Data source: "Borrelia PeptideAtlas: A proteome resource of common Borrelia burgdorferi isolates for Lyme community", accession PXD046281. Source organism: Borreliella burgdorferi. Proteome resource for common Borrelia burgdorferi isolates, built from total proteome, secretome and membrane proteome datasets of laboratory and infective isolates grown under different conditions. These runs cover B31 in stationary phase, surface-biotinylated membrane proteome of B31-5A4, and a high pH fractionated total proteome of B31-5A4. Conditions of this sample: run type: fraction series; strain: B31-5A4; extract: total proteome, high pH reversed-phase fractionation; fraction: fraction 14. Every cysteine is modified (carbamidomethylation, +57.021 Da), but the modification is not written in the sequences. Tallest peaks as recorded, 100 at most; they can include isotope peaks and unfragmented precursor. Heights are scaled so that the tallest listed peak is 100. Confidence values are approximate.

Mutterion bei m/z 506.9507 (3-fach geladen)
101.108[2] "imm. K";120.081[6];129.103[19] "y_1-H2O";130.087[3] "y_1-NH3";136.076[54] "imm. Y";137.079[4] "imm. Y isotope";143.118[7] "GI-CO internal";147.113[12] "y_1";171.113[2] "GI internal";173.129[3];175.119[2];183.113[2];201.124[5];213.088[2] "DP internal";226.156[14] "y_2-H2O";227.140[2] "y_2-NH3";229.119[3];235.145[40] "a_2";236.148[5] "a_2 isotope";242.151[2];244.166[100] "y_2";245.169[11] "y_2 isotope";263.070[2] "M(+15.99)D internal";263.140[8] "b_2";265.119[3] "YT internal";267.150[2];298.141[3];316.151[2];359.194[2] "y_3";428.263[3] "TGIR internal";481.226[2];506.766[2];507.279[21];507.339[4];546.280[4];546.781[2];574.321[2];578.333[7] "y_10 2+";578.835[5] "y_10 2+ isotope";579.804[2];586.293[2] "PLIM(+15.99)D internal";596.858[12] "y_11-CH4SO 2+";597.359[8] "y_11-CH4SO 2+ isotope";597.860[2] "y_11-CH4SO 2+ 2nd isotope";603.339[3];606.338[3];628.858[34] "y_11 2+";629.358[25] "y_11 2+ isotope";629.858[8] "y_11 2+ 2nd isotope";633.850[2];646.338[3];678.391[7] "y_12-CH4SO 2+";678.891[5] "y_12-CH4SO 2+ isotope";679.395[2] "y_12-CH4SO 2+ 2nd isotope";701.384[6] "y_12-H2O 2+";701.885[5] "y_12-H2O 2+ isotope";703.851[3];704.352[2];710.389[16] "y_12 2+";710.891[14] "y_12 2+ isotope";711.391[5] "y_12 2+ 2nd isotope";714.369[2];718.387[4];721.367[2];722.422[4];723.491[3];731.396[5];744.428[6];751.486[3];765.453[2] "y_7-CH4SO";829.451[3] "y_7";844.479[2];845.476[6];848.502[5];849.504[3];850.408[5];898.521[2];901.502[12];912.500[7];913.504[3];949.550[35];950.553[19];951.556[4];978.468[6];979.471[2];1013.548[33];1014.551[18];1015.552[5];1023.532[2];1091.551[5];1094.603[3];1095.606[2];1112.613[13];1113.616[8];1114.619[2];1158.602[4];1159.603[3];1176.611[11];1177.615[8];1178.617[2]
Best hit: VYTGIRPLIM(+15.99)DPK
Assignment confidence: very high, 99%
PTMs: oxidation on M10
Intensity explained: 57%
Bonds covered: 7 of 12
Order not fixed by the main ion series: G4-R6, P7-M10